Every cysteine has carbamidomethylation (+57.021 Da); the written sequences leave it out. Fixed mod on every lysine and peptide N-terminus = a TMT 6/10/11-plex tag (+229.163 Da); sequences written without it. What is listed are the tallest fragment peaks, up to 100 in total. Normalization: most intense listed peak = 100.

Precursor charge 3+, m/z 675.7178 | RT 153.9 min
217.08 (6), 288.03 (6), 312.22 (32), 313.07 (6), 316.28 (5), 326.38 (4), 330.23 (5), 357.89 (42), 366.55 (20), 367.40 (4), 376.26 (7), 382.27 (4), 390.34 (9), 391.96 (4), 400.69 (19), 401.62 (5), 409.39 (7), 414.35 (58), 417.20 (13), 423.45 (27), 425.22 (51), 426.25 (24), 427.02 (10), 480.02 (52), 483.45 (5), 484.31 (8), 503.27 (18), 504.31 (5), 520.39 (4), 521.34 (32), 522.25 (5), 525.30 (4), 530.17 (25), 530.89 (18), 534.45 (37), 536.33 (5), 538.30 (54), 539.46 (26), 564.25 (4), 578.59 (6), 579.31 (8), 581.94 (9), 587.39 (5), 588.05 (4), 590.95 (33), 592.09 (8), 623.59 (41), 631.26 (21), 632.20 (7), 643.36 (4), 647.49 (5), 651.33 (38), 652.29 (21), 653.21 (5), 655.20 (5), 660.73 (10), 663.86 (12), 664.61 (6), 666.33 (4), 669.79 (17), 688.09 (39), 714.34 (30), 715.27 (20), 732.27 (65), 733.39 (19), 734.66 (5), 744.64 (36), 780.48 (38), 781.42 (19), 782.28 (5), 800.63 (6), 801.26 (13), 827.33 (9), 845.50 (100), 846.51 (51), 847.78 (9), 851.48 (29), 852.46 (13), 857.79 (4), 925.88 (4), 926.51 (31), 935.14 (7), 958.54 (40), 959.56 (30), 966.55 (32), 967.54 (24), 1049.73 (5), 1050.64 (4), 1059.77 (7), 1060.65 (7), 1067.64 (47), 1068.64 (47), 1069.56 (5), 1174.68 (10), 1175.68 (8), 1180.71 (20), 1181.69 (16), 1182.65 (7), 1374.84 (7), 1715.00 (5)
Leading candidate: CIQTIITDAELILHR, 99%
Chemical formula: C86[13C]4H154N23[15N]O26S
Theoretical neutral mass: 2024.1291 Da
Mass error: +1.2 ppm
Matched intensity: 72%
Bonds covered: 13 of 14
From protein: Ubiquitin hydrolase (PAPYR_2143, A0ABQ8UTZ8)
Protein positions: 250-264
Identified fragments:
ion	m/z
y2	312.22
y3	425.22
y4	538.30
y5	651.33
y5^2+	326.38
y6	780.48
y7	851.48
y8	966.55
y9	1067.64
y9^2+	534.45
y10	1180.71
y10^2+	590.95
y11^2+	647.49
b2	503.27
b3	631.26
b4	732.27
b5	845.50
b5^2+	423.45
b6	958.54
b6^2+	480.02
b7^2+	530.17
b8	1174.68
b8^2+	588.05
b9^2+	623.59
b10	1374.84
b10^2+	688.09
b11^2+	744.64
b12^2+	801.26
b14^2+	926.51
y4-H2O	520.39
y7-H2O^2+	417.20
y9-H2O^2+	525.30
y10-H2O^2+	581.94
b4-H2O	714.34
b7-H2O^2+ or y4-NH3	521.34
b8-H2O^2+ or b8-NH3^2+	579.31
precursor-H2O^3+	669.79
b2 M+1	504.31
y4 M+1	539.46
b3 M+1	632.20
y5 M+1	652.29
b4 M+1	733.39
y6 M+1	781.42
b5 M+1	846.51
y7 M+1	852.46
b6 M+1	959.56
y8 M+1	967.54
b8 M+1	1175.68
y10 M+1	1181.69

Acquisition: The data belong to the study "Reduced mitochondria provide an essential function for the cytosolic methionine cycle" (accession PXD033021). In terms of species, the sample is from Paratrimastix pyriformis. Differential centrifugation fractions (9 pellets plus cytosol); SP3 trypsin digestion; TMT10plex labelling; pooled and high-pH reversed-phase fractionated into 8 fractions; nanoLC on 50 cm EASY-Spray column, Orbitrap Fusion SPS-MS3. Sample conditions: material: cells; tmt channels: differential centrifugation subcellular fractions (LOPIT). The peptides result from digestion with trypsin. Instrument used: Orbitrap Fusion. Fragmentation used: CID. Fragment tolerance: 0.5 m/z.